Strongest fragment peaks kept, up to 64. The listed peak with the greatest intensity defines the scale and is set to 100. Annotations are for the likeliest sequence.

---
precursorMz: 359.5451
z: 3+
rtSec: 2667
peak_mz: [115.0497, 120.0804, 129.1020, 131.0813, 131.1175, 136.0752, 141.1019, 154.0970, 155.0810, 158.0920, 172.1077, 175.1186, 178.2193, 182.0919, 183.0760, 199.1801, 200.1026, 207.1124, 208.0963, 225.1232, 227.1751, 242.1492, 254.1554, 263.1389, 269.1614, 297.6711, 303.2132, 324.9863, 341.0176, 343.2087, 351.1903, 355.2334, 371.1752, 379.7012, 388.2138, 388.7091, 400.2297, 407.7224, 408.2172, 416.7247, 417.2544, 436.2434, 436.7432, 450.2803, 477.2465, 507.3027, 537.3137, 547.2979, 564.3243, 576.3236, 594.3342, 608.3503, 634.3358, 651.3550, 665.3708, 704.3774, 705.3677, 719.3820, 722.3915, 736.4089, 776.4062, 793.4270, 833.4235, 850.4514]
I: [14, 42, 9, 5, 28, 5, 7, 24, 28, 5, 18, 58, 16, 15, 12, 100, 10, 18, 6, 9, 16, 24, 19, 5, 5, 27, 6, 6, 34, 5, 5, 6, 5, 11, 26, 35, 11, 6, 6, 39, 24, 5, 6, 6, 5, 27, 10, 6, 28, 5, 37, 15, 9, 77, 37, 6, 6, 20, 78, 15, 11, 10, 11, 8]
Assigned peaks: 175.1186 y1 +R, 417.2544 y2 +K[+114.0429], 564.3243 y3 +F, 651.3550 y4 +S, 722.3915 y5 +A, 850.4514 y6 +Q, 227.1751 b2 +LL, 355.2334 b3 +Q, 158.0920 y1-17, 400.2297 y2-17, 547.2979 y3-17, 634.3358 y4-17, 704.3774 y5-18, 705.3677 y5-17, 833.4235 y6-17, 416.7247 y6-18^2, 199.1801 a2, 172.1077 internal QA-28, 200.1026 internal QA, 242.1492 internal LQ, 477.2465 internal SFK[+114.0429], 120.0804 imm. F
Peptide call: LLQASFK[+114.0429]R
Chance of being right: 99%
Close rivals: -
Formula: C48H81N15O13; Precursor mass error: -0.3 ppm; Matched intensity: 49%; Bonds covered: 6 of 7; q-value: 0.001; Protein: Microtubule-associated protein RP/EB family member 2 (MAPRE2, Q15555); Protein's organism: Homo sapiens; Neutral mass: 1075.613 Da; Residues the ladder does not order: none

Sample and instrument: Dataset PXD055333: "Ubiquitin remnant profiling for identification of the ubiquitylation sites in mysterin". Sample source (organism): Homo sapiens. Sample conditions: strain: HEK293T; material: cells; genotype: mysterin RING finger mutant (H4014N) overexpression; extract: K-ε-GG ubiquitin remnant peptide enrichment. Digestion: trypsin. The instrument in this experiment was Orbitrap Fusion Lumos; ions were fragmented by HCD.